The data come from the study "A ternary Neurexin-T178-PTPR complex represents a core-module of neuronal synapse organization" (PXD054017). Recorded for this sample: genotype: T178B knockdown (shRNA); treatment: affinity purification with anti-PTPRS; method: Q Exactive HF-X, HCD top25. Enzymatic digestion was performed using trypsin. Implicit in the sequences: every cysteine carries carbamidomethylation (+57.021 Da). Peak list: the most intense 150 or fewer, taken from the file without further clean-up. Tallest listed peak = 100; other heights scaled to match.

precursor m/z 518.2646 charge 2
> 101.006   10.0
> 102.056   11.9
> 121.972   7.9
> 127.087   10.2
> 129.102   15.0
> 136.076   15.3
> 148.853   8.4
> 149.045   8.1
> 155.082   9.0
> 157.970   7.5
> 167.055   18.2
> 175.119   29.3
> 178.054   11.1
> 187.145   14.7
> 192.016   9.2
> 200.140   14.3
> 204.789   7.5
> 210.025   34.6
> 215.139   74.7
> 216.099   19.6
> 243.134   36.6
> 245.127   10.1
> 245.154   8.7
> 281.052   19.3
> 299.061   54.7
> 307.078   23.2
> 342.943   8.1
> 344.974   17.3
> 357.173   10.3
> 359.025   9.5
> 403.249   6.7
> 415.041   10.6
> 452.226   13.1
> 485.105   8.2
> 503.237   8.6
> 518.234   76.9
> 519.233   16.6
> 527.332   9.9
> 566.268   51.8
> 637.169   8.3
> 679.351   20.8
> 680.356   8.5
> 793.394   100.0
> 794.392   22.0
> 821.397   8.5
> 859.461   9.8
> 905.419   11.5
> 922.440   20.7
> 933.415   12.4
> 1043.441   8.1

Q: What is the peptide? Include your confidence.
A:
#1 LENINNYR (prob. 99%)

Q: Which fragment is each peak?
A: 175.119 is y1, 452.226 is y3, 566.268 is y4, 679.351 is y5, 793.394 is y6, 922.440 is y7, 243.134 is b2, 357.173 is b3, 905.419 is y7-NH3, 215.139 is a2, 102.056 is immonium E, 136.076 is immonium Y, 680.356 is y5 isotope, 794.392 is y6 isotope

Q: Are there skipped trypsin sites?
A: None.

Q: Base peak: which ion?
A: mz=793.394; ion=y6; description=the last 6 residues (NINNYR), charge 1+

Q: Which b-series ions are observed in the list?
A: b2 and b3.